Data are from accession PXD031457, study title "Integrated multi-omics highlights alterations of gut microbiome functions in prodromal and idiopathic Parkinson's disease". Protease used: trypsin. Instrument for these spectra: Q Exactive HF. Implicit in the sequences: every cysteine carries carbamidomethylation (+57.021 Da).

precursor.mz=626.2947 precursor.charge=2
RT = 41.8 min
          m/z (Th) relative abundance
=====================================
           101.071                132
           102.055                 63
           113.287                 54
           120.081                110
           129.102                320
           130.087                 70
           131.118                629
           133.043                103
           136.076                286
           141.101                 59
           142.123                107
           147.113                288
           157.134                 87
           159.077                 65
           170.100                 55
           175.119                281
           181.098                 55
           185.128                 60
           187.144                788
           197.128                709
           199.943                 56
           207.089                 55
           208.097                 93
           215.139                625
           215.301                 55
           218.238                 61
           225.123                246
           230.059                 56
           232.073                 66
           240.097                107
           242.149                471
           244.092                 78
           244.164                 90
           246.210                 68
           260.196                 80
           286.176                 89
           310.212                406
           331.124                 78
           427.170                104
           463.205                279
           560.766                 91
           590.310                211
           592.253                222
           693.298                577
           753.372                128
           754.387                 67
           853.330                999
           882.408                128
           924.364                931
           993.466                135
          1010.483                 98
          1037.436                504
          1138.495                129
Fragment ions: 175.119: y(1); 463.205: y(3); 592.253: y(4); 693.298: y(5); 853.330: y(6); 427.170: y(6)^2; 924.364: y(7); 1037.436: y(8); 1138.495: y(9); 215.139: b(2); 197.128: b(2)-18; 310.212: b(3)-18; 187.144: a(2); 157.134: internal-LA-28; 185.128: internal-LA; 232.073: internal-AC; 286.176: internal-TLA; 101.071: immonium Q; 102.055: immonium E; 133.043: immonium C(cam)
Possible sequences:
- ITLACTECQR	99%
Molecular formula: C49H86N16O18S2
Explained intensity: 61%
Cleavages seen: 8 of 9
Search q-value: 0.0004
Measured neutral mass: 1250.575 Da